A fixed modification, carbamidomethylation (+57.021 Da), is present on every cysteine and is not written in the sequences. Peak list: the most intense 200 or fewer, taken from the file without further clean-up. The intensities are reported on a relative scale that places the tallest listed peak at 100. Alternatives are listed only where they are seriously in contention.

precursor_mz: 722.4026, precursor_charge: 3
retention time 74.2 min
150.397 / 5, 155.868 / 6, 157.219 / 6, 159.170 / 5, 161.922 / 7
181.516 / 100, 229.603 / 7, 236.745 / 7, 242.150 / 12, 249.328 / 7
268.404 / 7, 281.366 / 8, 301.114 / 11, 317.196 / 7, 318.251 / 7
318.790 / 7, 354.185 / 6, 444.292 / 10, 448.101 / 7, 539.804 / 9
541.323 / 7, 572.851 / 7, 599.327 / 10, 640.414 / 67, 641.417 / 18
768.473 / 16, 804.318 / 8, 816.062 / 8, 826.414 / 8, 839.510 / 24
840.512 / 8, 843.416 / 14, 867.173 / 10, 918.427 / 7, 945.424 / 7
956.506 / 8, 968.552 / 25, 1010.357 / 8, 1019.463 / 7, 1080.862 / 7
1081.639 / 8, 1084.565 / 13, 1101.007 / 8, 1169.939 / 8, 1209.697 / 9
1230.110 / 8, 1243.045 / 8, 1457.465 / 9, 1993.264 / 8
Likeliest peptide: NGELSQTIIQLEAQPVGLVR
Confidence in the match: 90%
Close rivals: -
Error: +0.4 ppm
Cleavages seen: 9 of 19
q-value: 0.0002
Stretches of unproven order: N1-E3, L4-I8, P15-V16, G17-R20
Matched peaks:
y4 444.292
y6 640.414
y7 768.473
y8 839.510
y9 968.552
y10 1081.639
y10++ 541.323
y11 1209.697
b3 301.114
b8 843.416
b9 956.506
b10 1084.565
y6 M+1 641.417
y8 M+1 840.512

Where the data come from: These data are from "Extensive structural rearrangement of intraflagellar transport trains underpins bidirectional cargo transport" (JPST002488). The biological material was derived from Chlamydomonas reinhardtii. Sample details: strain: CC-4422 (dhc1b-3, mt+); genotype: dhc1b-3 temperature-sensitive dynein-2 heavy chain mutant; material: cilia; treatment: 34 °C for 10 hours, in situ DSSO cross-linking; medium: Tris-acetate-phosphate (TAP); extract: DSSO cross-linked peptides, size exclusion chromatography fraction; fraction: SEC C4. The proteins underwent trypsin digestion. The peptides were measured on Orbitrap Eclipse.